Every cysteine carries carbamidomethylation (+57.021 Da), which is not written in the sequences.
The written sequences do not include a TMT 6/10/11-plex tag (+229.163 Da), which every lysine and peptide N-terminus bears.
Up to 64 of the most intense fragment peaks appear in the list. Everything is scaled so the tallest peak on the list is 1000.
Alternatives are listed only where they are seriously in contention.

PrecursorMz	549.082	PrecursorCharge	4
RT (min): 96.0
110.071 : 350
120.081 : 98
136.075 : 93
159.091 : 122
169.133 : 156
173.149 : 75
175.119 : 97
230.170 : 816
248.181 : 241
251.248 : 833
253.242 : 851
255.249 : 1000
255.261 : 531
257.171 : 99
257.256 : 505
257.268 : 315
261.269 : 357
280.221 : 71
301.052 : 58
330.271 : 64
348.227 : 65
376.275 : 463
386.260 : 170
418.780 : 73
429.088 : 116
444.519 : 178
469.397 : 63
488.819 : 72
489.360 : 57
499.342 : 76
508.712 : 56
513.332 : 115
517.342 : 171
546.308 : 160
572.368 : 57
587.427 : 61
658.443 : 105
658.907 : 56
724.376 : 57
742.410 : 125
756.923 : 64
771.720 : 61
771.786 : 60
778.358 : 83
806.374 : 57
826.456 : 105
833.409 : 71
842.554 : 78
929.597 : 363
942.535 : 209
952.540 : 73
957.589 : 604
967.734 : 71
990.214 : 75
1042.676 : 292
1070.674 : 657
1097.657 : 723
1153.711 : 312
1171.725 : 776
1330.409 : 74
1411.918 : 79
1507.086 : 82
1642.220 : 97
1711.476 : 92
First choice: KPSWLTPVPDTHK
ID confidence: almost certain
PTMs: only the fixed ones
Chemical formula: C94[13C]12H168N21[15N]3O25
Theoretical neutral mass: 2192.2926 Da
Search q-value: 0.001
Protein: Proteasome activator subunit 4a (A0A3Q2CMG1)
Position in protein: 360-372
Taxon: Cyprinodon variegatus
Peak labels: 110.071: imm H | 159.091: imm W | 230.170: intact tag | 257.171: y(2)²⁺ | 376.275: y(1) | 386.260: b(3)²⁺ | 513.332: y(2) | 587.427: b(1) | 826.456: y(5) | 929.597: a(4) | 957.589: b(4) | 1042.676: a(5) | 1070.674: b(5) | 1153.711: b(6)-H2O | 1171.725: b(6)

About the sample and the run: The sample was obtained from Cyprinodon variegatus. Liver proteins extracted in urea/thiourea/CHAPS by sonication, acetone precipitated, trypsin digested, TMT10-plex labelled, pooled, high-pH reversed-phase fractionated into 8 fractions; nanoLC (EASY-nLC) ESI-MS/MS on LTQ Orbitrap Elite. Sample conditions: run type: fraction series; material: liver; sex: male; TMT mix: 5 ethinyl estradiol 100 ng/L pools and 5 solvent control (DMSO) pools; time: 7 days exposure. The digest was prepared with trypsin. The instrument was LTQ Orbitrap Elite.